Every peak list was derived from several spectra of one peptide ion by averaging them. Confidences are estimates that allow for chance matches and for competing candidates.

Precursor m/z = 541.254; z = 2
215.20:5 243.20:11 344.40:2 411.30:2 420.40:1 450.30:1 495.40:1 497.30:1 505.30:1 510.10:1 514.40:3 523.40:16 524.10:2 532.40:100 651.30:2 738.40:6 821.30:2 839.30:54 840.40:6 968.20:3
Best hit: IETSNSSSEK, confident
Molecular formula: C42H72N12O21 | Share of listed intensity explained: 85% | Bond coverage: 4 of 9 | Source protein: ATP-dependent rRNA helicase rrp3 (rrp3, Q9P6N8) | Taxon: Schizosaccharomyces pombe
Fragment matches:
215.20 5 a2
243.20 11 b2
344.40 2 b3
411.30 2 ?
420.40 1 ?
450.30 1 y4
495.40 1 ?
497.30 1 ?
505.30 1 ?
510.10 1 ?
514.40 3 ?
523.40 16 ?
524.10 2 ?
532.40 100 parent-H2O++
651.30 2 y6
738.40 6 y7
821.30 2 y8-H2O
839.30 54 y8
840.40 6 y8 isotope
968.20 3 ?

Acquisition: The sample is from Schizosaccharomyces pombe. Fragmentation = CID. Expect fragment mass errors of up to 0.5 m/z.